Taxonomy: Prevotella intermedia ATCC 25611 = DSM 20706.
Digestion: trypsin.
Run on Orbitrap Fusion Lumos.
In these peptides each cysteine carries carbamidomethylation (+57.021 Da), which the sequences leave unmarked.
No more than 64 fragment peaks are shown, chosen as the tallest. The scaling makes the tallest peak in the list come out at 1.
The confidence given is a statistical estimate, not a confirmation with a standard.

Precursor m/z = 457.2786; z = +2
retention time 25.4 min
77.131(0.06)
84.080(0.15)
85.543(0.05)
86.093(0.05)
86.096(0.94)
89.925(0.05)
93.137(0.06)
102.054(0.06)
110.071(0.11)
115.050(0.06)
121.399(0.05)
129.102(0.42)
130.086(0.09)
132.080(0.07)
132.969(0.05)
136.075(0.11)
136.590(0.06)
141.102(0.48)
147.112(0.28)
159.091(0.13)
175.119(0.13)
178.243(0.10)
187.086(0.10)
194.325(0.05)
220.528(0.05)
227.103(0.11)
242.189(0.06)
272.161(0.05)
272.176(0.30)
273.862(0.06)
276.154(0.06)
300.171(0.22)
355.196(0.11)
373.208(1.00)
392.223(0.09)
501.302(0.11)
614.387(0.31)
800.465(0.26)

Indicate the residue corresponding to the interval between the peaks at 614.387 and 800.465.
A residue mass of 186.079, that of tryptophan (W), matches the observed gap of 186.078.

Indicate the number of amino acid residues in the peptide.
The peptide has 7 residues.

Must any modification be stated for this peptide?
Negative.

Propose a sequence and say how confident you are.
IWLKPEK
How sure: 0.99

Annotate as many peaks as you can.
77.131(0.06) [?]
84.080(0.15) [imm K-NH3]
85.543(0.05) [?]
86.093(0.05) [?]
86.096(0.94) [imm L/I]
89.925(0.05) [?]
93.137(0.06) [?]
102.054(0.06) [imm E]
110.071(0.11) [?]
115.050(0.06) [?]
121.399(0.05) [?]
129.102(0.42) [y1-H2O]
130.086(0.09) [y1-NH3]
132.080(0.07) [?]
132.969(0.05) [?]
136.075(0.11) [?]
136.590(0.06) [?]
141.102(0.48) [?]
147.112(0.28) [y1]
159.091(0.13) [imm W]
175.119(0.13) [?]
178.243(0.10) [?]
187.086(0.10) [?]
194.325(0.05) [?]
220.528(0.05) [?]
227.103(0.11) [internal PE]
242.189(0.06) [?]
272.161(0.05) [?]
272.176(0.30) [a2]
273.862(0.06) [?]
276.154(0.06) [y2]
300.171(0.22) [b2]
355.196(0.11) [y3-H2O]
373.208(1.00) [y3]
392.223(0.09) [y6-NH3++]
501.302(0.11) [y4]
614.387(0.31) [y5]
800.465(0.26) [y6]

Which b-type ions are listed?
b2.

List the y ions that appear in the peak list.
y1, y2, y3, y4, y5 and y6.

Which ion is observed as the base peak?
Identity of m/z 373.208: y3 - the last 3 residues (PEK), charge 1+.

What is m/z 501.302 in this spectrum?
m/z: 501.302 | Ion: y4 | Description: the last 4 residues (KPEK), charge 1+